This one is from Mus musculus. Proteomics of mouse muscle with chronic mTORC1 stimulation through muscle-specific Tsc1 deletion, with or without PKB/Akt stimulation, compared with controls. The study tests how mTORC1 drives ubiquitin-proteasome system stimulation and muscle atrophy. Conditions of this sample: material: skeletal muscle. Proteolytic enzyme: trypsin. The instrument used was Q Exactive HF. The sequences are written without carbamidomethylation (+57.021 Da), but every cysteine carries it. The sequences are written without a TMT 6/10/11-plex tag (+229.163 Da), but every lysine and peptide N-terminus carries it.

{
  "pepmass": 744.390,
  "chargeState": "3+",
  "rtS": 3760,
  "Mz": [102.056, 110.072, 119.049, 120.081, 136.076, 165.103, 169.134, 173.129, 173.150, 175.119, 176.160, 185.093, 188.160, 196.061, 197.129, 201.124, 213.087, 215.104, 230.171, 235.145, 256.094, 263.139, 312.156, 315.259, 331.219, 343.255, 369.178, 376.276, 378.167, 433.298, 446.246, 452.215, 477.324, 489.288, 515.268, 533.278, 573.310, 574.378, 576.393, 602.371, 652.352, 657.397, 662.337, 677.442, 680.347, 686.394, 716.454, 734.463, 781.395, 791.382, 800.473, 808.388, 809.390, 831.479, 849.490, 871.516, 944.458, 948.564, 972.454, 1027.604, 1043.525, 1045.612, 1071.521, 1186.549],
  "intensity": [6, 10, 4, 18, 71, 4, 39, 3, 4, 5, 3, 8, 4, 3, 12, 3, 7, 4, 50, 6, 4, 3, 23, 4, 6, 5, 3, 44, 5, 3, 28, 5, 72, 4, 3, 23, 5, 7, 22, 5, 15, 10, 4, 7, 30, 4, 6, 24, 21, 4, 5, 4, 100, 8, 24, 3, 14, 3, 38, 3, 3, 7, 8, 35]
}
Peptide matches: {"TDSFEYVDPVDGTVTK": "99%"}
Modifications: only the fixed ones
Calculated mass: 2230.1411 Da
Matched intensity: 88%
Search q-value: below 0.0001
Protein: Phosphoglucomutase-like protein 5 (Pgm5, Q8BZF8)
Observed mass: 2230.148 Da
Labelled peaks:
  376.276 y_1
  477.324 y_2
  576.393 y_3
  677.442 y_4
  734.463 y_5
  849.490 y_6
  948.564 y_7
  1045.612 y_8
  331.219 b_1
  446.246 b_2
  533.278 b_3
  680.347 b_4
  809.390 b_5
  972.454 b_6
  1071.521 b_7
  1186.549 b_8
  716.454 y_5-H2O
  831.479 y_6-H2O
  1027.604 y_8-H2O
  515.268 b_3-H2O
  662.337 b_4-H2O
  791.382 b_5-H2O
  652.352 a_4
  781.395 a_5
  944.458 a_6
  1043.525 a_7
  169.134 int. PV-CO
  173.129 int. TV-CO
  185.093 int. DP-CO
  197.129 int. PV
  201.124 int. TV
  213.087 int. DP
  215.104 int. VD
  235.145 int. YV-CO
  263.139 int. YV
  312.156 int. VDP
  369.178 int. PVDG
  378.167 int. YVD
  102.056 immonium E
  120.081 immonium F
  136.076 immonium Y
  230.171 tag ion